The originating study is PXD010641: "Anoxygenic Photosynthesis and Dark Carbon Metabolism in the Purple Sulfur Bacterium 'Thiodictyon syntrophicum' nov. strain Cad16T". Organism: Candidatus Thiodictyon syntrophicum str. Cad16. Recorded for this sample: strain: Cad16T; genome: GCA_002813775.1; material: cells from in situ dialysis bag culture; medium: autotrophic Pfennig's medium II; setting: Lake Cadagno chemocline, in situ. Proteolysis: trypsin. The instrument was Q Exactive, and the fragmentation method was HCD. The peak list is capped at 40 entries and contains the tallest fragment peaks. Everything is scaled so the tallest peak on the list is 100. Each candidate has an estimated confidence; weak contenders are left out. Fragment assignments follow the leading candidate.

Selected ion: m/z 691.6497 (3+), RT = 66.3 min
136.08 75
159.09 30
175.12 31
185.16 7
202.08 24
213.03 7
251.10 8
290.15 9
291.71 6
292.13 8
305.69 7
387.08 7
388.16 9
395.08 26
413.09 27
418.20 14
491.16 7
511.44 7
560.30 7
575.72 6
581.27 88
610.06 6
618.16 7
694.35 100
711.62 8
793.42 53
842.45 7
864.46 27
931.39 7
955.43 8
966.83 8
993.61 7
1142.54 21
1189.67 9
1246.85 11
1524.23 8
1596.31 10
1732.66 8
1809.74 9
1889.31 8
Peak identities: 175.12 [y1 +R], 290.15 [y2 +D], 418.20 [y3 +Q], 581.27 [y4 +Y], 694.35 [y5 +L], 793.42 [y6 +V], 864.46 [y7 +A], 1142.54 [y9 +DY], 202.08 [b2 +SN], 388.16 [b3 +W], 931.39 [b8], 292.13 [YQ internal], 136.08 [immonium Y], 159.09 [immonium W]
Call: SNWETQNADYAVLYQDR
Estimated confidence: almost certain
Chemical formula: C90H129N25O32 | Calculated mass: 2071.9235 Da | Error: +1.8 ppm | Bond coverage: 10 of 16 | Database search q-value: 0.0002 | Protein: Porin domain-containing protein (THSYN_28225, A0A2K8UHC5) | Organism: Candidatus Thiodictyon | Precursor neutral mass: 2071.927 Da | Order taken from the database: S1-N2, E4-A8, D9-Y10